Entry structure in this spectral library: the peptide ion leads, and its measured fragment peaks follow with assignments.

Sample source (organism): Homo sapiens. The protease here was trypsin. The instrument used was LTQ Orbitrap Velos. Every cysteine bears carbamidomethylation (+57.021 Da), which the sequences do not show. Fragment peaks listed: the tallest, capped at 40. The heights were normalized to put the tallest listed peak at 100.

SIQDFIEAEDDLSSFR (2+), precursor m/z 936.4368
147.101 = 13 / 173.127 = 70 (a2) / 175.118 = 43 (y1) / 201.122 = 18 (b2) / 226.082 = 18 / 244.091 = 52 (internal QD) / 391.160 = 44 (internal QDF) / 444.202 = 19 (b4) /
609.334 = 65 (y5) / 724.360 = 44 (y6) / 839.384 = 17 (y7) / 1039.473 = 62 (y9) / 1150.495 = 27 (y10-H2O) / 1168.512 = 100 (y10) / 1169.531 = 33 / 1281.605 = 49 (y11)
Probability correct: 0.99

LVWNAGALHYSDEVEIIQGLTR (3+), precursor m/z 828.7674
175.118 = 44 (y1) / 185.164 = 91 (a2) / 186.086 = 14 (internal NA) / 214.097 = 10 / 215.138 = 8 (internal LT) / 242.149 = 14 (internal IQ) / 243.108 = 14 (internal NAG) / 251.150 = 10 (internal LH) /
273.134 = 16 (internal WN-CO) / 276.167 = 11 (y2) / 284.103 = 32 / 301.129 = 53 (internal WN) / 314.146 = 14 (internal NAGA) / 372.167 = 11 (internal WNA) / 399.234 = 11 (b3) / 446.270 = 79 (y4) /
557.303 = 33 (y5-NH3) / 574.329 = 78 (y5) / 687.409 = 100 (y6) / 687.514 = 12 / 800.495 = 86 (y7) / 830.414 = 18 (y14^2) / 830.929 = 15 / 929.543 = 79 (y8) /
1028.599 = 15 (y9) / 1157.652 = 42 (y10) / 1244.529 = 18 / 1272.672 = 30 (y11) / 1359.715 = 86 (y12) / 1360.692 = 67 / 1522.767 = 73 (y13) / 1523.791 = 58 /
1659.844 = 39 (y14)
Probability correct: 0.99